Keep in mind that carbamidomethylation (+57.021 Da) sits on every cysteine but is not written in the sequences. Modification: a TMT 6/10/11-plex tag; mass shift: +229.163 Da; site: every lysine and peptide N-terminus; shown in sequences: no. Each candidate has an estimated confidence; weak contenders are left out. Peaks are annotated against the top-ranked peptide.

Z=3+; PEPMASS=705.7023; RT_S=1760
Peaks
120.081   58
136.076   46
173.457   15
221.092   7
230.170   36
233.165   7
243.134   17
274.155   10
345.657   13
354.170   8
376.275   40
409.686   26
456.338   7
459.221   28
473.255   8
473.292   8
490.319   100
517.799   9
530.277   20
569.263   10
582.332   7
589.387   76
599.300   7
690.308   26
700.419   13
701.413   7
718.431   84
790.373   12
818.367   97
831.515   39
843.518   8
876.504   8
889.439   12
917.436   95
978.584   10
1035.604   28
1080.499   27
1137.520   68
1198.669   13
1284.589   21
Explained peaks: y1+ (376.275); y2+ (490.319); y3+ (589.387); y4+ (718.431); y5+ (831.515); y6+ (978.584); y7+ (1035.604); y8+ (1198.669); b2+ (473.255); b3+ (530.277); b4+ (690.308); b5+ (818.367); b6+ (917.436); b7+ (1080.499); b8+ (1137.520); b9+ (1284.589); y2-NH3+ (473.292); y4-H2O+ (700.419); a5+ (790.373); a6+ (889.439); int(YG) (221.092); int(LE) (243.134); Imm-F (120.081); Imm-Y (136.076); intact tag (230.170)
Peptide call: NEGCQVYGFLEVNK [firm, 99%]
Mods: only the fixed ones
Calculated monoisotopic mass: 2114.0872 Da
Cleavages seen: 12 of 13
Protein's organism: Homo sapiens
Precursor neutral mass: 2114.085 Da

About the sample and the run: The sample analysed here came from Homo sapiens. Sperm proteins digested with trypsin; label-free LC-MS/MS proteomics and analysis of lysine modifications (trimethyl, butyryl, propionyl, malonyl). Sample details: material: sperm from semen; clinical group: normal. Cleaved with trypsin. MS instrument: Orbitrap Fusion | fragmentation: HCD.